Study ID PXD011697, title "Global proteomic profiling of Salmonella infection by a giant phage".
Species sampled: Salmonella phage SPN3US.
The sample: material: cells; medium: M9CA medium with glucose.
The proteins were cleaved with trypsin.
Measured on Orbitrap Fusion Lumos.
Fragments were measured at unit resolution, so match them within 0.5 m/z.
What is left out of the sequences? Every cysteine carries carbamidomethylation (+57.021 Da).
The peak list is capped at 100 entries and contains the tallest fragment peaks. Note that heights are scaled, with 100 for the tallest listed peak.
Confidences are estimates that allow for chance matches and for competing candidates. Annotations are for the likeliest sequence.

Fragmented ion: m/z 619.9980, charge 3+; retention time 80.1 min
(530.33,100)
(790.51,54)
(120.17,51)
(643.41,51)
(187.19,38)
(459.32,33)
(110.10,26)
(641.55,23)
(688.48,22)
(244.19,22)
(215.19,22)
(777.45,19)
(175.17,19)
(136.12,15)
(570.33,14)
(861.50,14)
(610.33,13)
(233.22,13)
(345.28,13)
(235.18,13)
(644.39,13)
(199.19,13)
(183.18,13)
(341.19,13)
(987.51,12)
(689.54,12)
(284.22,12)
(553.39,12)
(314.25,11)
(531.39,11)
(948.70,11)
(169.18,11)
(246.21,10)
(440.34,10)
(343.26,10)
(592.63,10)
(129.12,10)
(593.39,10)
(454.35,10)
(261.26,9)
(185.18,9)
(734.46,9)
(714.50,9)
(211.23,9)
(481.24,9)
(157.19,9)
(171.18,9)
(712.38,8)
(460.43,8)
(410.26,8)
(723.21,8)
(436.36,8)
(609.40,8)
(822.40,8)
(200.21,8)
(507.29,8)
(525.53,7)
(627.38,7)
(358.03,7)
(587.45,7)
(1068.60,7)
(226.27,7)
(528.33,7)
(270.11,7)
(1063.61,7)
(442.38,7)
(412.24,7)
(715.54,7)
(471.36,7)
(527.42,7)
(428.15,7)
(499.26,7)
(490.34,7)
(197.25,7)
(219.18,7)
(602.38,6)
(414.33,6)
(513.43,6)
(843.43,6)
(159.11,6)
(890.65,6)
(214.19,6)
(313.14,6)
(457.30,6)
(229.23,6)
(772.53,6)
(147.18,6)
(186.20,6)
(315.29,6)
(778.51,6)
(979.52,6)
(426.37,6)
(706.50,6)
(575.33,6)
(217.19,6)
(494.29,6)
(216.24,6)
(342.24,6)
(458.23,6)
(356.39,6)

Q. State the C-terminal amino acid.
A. The residue is arginine (R).

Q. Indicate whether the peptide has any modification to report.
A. The answer is no.

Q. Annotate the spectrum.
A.
175.17	y1
246.21	y2
345.28	y3
459.32	y4
530.33	y5
643.41	y6
790.51	y7
861.50	y8
948.70	y9
1063.61	y10
244.19	b3
343.26	b4
457.30	b5
570.33	b6
627.38	b7
499.26	b11²⁺
1068.60	b12
157.19	y1-H2O
772.53	y7-H2O
609.40	b7-H2O
610.33	b7-NH3
706.50	b8-H2O
777.45	b9-H2O
979.52	b11-H2O
490.34	b11-H2O²⁺
120.17	imm F
460.43	y4 13C
531.39	y5 13C
644.39	y6 13C
778.51	b9-H2O 13C

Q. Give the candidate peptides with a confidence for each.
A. SGVVNLGPADSAFLANVAR
Probability correct: 0.99
Could also be: none in contention